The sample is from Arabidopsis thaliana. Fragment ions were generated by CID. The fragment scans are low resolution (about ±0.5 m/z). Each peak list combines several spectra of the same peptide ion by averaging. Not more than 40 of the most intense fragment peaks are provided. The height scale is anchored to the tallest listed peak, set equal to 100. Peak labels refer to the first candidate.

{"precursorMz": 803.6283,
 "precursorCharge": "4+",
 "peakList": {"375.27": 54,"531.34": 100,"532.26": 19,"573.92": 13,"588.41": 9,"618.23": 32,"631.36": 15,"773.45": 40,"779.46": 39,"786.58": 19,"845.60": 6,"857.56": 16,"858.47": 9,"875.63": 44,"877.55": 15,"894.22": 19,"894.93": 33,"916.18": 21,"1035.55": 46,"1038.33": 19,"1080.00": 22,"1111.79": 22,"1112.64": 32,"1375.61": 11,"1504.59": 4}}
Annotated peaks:
* 375.27 = y3
* 531.34 = y5
* 875.63 = y15^2+
* 1035.55 = b8
* 1111.79 = b18^2+
* 916.18 = y16-H2O^2+
* 1080.00 = y19-H2O^2+
* 1038.33 = b17-H2O^2+
* 532.26 = y5 iso1
Peptide: (itraq8)-AEASTATVEAQVEEDEEEIDETGVEAR
Certainty: 60%